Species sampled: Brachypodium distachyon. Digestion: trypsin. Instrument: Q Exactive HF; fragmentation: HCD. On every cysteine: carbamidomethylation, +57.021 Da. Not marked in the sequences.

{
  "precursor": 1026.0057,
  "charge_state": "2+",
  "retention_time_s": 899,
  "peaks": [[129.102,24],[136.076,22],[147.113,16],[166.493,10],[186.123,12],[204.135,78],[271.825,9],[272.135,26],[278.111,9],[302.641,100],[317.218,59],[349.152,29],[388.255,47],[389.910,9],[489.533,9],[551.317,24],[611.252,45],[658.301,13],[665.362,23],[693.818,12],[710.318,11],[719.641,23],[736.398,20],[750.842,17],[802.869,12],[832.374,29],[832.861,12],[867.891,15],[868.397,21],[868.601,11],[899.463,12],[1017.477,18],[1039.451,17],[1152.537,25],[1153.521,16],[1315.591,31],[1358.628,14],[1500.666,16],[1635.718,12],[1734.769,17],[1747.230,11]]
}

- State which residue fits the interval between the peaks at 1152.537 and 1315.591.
  The distance between the peaks is 163.054, which fits the residue mass of tyrosine (Y), 163.063.

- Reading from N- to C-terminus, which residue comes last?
  Lysine, symbol K.

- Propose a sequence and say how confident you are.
  * RDHSDVSNQLYANYAIGK, probability 0.99

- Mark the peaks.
  y2 at 204.135; y3 at 317.218; y4 at 388.255; b5 at 611.252; b11 at 1315.591; b14++ at 832.374; int(YAN) at 349.152; b2 at 272.135; b10 at 1152.537; y5 at 551.317; y1-H2O at 129.102; y6 at 665.362; immonium Y at 136.076; b15++ 13C at 868.397; y7 at 736.398; precursor-NH3++ at 1017.477; b15 at 1734.769; b9 at 1039.451; b13++ at 750.842; y1 at 147.113; b13 at 1500.666; b15++ at 867.891; b11++ at 658.301; y2-H2O at 186.123; y8 at 899.463; b12++ at 693.818; b6 at 710.318; int(NY) at 278.111

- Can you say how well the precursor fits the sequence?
  The computed m/z is 1026.0007; the error is therefore +4.9 ppm.

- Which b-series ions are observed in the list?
  b2, b5, b6, b9, b10, b11, b12, b13, b14 and b15.